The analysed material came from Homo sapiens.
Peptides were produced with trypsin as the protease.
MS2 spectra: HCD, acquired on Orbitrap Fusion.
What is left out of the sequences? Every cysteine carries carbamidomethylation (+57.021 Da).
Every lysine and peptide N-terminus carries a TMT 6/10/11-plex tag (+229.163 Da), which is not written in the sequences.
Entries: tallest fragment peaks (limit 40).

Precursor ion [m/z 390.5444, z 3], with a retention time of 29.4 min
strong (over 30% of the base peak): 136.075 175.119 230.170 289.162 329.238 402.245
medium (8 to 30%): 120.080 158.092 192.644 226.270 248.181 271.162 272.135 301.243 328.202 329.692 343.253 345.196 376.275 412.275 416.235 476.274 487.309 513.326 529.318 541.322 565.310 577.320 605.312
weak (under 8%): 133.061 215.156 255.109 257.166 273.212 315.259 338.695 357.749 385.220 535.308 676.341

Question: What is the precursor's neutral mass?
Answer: The value is 1168.611 Da, the product of (m/z − 1.00728) and 3.

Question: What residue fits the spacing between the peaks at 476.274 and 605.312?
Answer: The distance between the peaks is 129.038, which fits the residue mass of glutamate (E), 129.043.

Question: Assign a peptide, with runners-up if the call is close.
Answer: VM(+15.99)EYINR (very high, 99%)

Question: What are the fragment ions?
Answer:
136.075  imm. Y
158.092  y1-NH3
175.119  y1
230.170  whole tag
272.135  y2-NH3
289.162  y2
301.243  a1
329.238  b1
385.220  y3-NH3
402.245  y3
412.275  b2-CH4SO
476.274  b2
565.310  y4
577.320  a3
605.312  b3
676.341  y5-H2O

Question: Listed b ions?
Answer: b1, b2 and b3.